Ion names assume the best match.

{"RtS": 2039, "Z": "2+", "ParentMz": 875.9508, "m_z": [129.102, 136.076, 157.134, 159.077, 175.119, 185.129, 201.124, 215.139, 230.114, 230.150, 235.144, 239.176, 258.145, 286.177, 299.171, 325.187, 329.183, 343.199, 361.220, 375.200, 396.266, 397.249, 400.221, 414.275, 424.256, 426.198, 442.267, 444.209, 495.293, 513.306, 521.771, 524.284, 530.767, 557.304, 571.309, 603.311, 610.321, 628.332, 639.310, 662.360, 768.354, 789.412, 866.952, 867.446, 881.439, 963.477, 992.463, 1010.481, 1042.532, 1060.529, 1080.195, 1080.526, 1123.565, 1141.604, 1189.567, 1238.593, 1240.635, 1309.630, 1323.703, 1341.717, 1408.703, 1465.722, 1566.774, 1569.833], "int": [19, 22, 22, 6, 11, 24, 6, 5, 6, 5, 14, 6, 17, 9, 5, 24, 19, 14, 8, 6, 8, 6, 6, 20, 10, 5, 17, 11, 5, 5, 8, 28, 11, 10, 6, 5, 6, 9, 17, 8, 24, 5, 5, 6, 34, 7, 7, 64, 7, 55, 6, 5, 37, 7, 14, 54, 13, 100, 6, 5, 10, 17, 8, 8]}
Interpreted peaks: y(1)+ 175.119 | y(3)+ 361.220 | y(4)+ 524.284 | y(5)+ 639.310 | y(6)+ 768.354 | y(7)+ 881.439 | y(8)+ 1010.481 | y(9)+ 1123.565 | y(10)+ 1238.593 | y(11)+ 1309.630 | y(12)+ 1408.703 | y(13)+ 1465.722 | y(14)+ 1566.774 | b(2)+ 185.129 | b(3)+ 286.177 | b(4)+ 343.199 | b(5)+ 442.267 | b(6)+ 513.306 | b(7)+ 628.332 | y(8)-H2O+ 992.463 | b(4)-H2O+ 325.187 | b(5)-H2O+ 424.256 | b(6)-H2O+ 495.293 | b(7)-H2O+ 610.321 | a(2)+ 157.134 | a(5)+ 414.275 | TG internal 159.077 | LT internal 215.139 | TGV internal 258.145 | TGVA internal 329.183 | imm Y 136.076
Rank 1: ALTGVADIELEDYSVR
Probability correct: 99%
Modifications: none | Intensity explained: 69% | Bonds covered: 13 of 15 | Measured neutral mass: 1749.887 Da

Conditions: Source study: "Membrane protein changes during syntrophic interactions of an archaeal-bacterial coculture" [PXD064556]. The study covers Nitratidesulfovibrio vulgaris str. Hildenborough and Methanococcus maripaludis S2. The sample: treatment: monoculture; material: whole cells; medium: CCMA medium, anaerobic, 37 °C; time: stationary phase. Proteins were digested with trypsin. Setup: Orbitrap Exploris 480, HCD.